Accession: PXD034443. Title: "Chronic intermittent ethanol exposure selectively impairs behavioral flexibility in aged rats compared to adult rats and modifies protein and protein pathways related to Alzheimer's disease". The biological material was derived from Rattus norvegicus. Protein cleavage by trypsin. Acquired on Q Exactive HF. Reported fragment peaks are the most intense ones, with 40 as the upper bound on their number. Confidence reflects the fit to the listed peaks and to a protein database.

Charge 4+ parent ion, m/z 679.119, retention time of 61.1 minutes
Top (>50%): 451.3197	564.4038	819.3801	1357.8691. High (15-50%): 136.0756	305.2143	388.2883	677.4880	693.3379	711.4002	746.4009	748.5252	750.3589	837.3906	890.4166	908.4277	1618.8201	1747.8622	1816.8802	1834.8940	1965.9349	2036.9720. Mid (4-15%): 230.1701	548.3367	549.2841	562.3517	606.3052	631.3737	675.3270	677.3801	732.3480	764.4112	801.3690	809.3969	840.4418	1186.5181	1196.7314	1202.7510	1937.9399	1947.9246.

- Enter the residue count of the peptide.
  Length: 17 residues.

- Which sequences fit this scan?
  [TMTpro]-EDGSGSAYDK[TMTpro]ESMAIIK[TMTpro]
Estimated confidence: 99%
Could also be: nothing close

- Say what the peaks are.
  m/z 451.32: y1
m/z 564.40: y2
m/z 677.49: y3
m/z 748.53: y4
m/z 549.28: b2
m/z 606.31: b3
m/z 693.34: b4
m/z 750.36: b5
m/z 837.39: b6
m/z 908.43: b7
m/z 1186.52: b9
m/z 1618.82: b10
m/z 1747.86: b11
m/z 1834.89: b12
m/z 1965.93: b13
m/z 2036.97: b14
m/z 675.33: b4-H2O
m/z 732.35: b5-H2O
m/z 819.38: b6-H2O
m/z 890.42: b7-H2O
m/z 1816.88: b12-H2O
m/z 1947.92: b13-H2O
m/z 809.40: a6
m/z 1937.94: a13
m/z 548.34: int DK[TMTpro]
m/z 562.35: int K[TMTpro]E
m/z 677.38: int DK[TMTpro]E
m/z 711.40: int YDK[TMTpro]
m/z 764.41: int DK[TMTpro]ES
m/z 840.44: int YDK[TMTpro]E
m/z 136.08: imm Y
m/z 305.21: tag ion

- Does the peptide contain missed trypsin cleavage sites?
  Cleavage was missed after K10, for a total of 1.